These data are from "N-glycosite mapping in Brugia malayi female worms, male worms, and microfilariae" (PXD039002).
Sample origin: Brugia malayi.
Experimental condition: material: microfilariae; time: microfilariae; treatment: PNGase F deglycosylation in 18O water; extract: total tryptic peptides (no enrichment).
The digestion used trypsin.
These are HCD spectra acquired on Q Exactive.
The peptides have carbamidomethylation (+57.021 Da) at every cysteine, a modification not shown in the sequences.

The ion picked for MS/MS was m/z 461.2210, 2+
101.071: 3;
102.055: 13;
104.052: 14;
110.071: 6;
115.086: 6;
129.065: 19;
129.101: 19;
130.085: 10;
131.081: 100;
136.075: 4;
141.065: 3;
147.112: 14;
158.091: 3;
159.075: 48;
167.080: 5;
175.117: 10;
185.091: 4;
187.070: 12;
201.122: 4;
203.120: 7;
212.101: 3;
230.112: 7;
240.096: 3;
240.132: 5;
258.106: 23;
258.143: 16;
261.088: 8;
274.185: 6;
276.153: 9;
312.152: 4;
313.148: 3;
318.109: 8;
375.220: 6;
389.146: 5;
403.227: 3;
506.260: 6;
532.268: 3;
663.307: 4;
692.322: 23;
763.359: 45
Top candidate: SAAGEMVEK 0.99
PTMs: none; Calculated monoisotopic mass: 920.4273 Da; Error: +0.1 ppm; Explained intensity: 84%; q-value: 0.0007; Taxon: Brugia malayi; Order not fixed by the main ion series: S1-A2, G4-E5
Labelled peaks:
101.071: 3 [int(AG-CO)];
102.055: 13 [immonium E];
104.052: 14 [immonium M];
110.071: 6 [none];
115.086: 6 [none];
129.065: 19 [int(AG)];
129.101: 19 [y1-H2O+];
130.085: 10 [y1-NH3+];
131.081: 100 [a2+];
136.075: 4 [none];
141.065: 3 [b2-H2O+];
147.112: 14 [y1+];
158.091: 3 [none];
159.075: 48 [b2+];
167.080: 5 [none];
175.117: 10 [none];
185.091: 4 [none];
187.070: 12 [int(GE)];
201.122: 4 [none];
203.120: 7 [none];
212.101: 3 [b3-H2O+];
230.112: 7 [b3+];
240.096: 3 [int(AGE-H2O)];
240.132: 5 [none];
258.106: 23 [int(AGE)];
258.143: 16 [y2-H2O+];
261.088: 8 [int(EM)];
274.185: 6 [none];
276.153: 9 [y2+];
312.152: 4 [none];
313.148: 3 [none];
318.109: 8 [int(GEM)];
375.220: 6 [y3+];
389.146: 5 [int(AGEM)];
403.227: 3 [none];
506.260: 6 [y4+];
532.268: 3 [none];
663.307: 4 [none];
692.322: 23 [y6+];
763.359: 45 [y7+]